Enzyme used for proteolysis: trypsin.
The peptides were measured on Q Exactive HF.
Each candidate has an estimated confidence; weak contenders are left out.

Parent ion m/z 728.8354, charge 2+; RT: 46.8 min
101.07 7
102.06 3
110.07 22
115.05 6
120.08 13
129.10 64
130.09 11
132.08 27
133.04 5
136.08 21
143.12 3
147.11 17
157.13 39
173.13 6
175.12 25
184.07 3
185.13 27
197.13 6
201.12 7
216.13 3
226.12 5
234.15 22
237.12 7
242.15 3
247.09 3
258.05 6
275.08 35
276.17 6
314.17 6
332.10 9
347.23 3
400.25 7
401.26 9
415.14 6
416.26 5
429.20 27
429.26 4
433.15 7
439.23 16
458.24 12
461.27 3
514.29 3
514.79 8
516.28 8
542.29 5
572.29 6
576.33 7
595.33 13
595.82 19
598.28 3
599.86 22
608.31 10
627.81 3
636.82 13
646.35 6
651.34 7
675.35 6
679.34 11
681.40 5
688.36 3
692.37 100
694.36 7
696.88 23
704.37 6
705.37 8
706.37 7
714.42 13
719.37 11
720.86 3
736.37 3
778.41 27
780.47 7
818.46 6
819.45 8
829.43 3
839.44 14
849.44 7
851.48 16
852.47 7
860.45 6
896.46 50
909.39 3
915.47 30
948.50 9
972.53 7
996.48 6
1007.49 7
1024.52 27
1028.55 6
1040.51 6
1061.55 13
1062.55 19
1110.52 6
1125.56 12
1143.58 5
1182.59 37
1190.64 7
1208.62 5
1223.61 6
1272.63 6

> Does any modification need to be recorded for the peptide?
Yes (carbamidomethylation on C2).

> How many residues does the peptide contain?
A total of 13 residues.

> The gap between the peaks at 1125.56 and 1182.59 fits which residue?
Observed 57.03, residue mass 57.02, matched to glycine (G).

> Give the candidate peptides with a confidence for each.
NC[+57.0215]GTQGFPGVYTR
Conf.: confident
Not ruled out: n/a

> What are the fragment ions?
101.07 imm Q, 120.08 imm F, 133.04 imm C(cam), 136.08 imm Y, 175.12 y1, 247.09 a2, 258.05 b2-17, 275.08 b2, 276.17 y2, 332.10 b3, 415.14 b4-18, 433.15 b4, 439.23 y3, 675.35 y6-17, 692.37 y6, 839.44 y7, 896.46 y8, 1007.49 y9-17, 1024.52 y9, 1125.56 y10, 1182.59 y11

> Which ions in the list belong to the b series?
b2, b3 and b4.

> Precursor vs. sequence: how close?
By calculation the m/z is 728.8355, which means an error of -0.2 ppm.